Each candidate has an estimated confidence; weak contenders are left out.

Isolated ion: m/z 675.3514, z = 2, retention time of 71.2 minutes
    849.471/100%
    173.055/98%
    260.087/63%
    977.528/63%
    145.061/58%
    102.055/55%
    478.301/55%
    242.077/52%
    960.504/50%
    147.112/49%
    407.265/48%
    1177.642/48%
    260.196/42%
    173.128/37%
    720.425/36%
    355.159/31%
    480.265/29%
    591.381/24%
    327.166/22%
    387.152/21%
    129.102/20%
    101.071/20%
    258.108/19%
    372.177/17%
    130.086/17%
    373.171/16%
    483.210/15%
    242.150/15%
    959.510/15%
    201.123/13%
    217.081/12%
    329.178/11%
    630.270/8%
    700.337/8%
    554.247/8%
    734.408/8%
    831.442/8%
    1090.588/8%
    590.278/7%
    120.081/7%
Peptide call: [Carbamyl]-ESLQEEIAFLK - 99%
Formula: C60H96N14O21
Monoisotopic mass: 1348.6874 Da
Precursor mass error: +0.6 ppm
From protein: Vimentin (VIM, P08670)
Position in protein: 225-235
Species: Homo sapiens
Stretches of unproven order: none
Marked peaks: {"Q immonium": 101.071, "E immonium": 102.055, "F immonium": 120.081, "y1-18": 129.102, "y1-17": 130.086, "a1": 145.061, "y1": 147.112, "b1": 173.055, "internal SL-28": 173.128, "internal SL": 201.123, "b2-18": 242.077, "internal LQ": 242.150, "internal QE": 258.108, "b2": 260.087, "y2": 260.196, "internal SLQ": 329.178, "b3-18": 355.159, "internal EEI": 372.177, "b3": 373.171, "internal QEE": 387.152, "y3": 407.265, "y4": 478.301, "y8-18^2": 480.265, "y5": 591.381, "b5": 630.270, "y6": 720.425, "y7": 849.471, "y8-18": 959.510, "y8-17": 960.504, "y8": 977.528, "y10": 1177.642}

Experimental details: Taxon: Homo sapiens. Experimental condition: strain: HCA2-hTert; material: primary fibroblasts; genotype: wild type; treatment: heavy SILAC labeling (13C6 Arg, 13C6 Lys); time: 4 days of labeling; medium: SILAC MEM with 15% dialyzed FBS; setting: confluent quiescent culture; fraction: 2. Fragmentation type: HCD.